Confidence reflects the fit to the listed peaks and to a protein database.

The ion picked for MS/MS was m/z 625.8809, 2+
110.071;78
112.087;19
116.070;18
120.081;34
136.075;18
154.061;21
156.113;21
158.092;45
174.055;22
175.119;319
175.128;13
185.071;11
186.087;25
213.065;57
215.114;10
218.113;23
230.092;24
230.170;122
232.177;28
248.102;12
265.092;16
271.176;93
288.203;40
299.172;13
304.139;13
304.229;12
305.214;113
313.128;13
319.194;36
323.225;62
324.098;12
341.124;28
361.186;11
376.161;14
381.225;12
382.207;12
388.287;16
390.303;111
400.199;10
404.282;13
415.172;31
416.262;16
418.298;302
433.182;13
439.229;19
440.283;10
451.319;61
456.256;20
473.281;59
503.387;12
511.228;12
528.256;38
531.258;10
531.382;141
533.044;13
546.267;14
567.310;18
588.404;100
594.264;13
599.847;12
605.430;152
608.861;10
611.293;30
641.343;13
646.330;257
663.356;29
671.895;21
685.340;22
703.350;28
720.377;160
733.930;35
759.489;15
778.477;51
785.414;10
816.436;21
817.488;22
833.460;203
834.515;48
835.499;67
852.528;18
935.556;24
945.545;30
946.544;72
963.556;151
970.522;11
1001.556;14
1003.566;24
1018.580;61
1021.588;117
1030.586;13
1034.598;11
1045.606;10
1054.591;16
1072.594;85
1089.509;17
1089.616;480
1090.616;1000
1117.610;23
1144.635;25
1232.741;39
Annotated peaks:
y1	175.12
y2	288.20
y3	416.26
y4	473.28
y5	663.36
y6	720.38
y7	833.46
b1	418.30
b2	531.38
b3	588.40
b4	778.48
b5	835.50
b6	963.56
y1-NH3	158.09
y2-NH3	271.18
y4-NH3	456.26
y5-NH3	646.33
y6-NH3	703.35
y7-NH3	816.44
b5-H2O	817.49
b6-H2O	945.55
a1	390.30
a2	503.39
a6	935.56
internal GQI	299.17
internal IGW[Trp->Kynurenin]	361.19
internal W[Trp->Kynurenin]GQ	376.16
internal GW[Trp->Kynurenin]GQ	433.18
immonium R-NH3	112.09
cleaved tag	305.21
Top candidate: [TMTpro]-LIGW[Trp->Kynurenin]GQIR
Chance of being right: 90%
Could also be: none in contention
PTMs: a TMTpro tag on the N-terminus and oxidation to kynurenine on W4 | Error: +0.4 ppm | Matched intensity: 42% | Bond coverage: 7 of 7 | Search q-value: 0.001 | Observed mass: 1249.747 Da | Residues whose order the peaks leave open: none

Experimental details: Species of origin: Mus musculus. Experimental condition: strain: C57BL/6J; genotype: wild type; mixed in run: ages 6, 15, 24 and 30 months. Protein digestion was performed with trypsin. The experiment used Orbitrap Fusion Lumos as its mass spectrometer.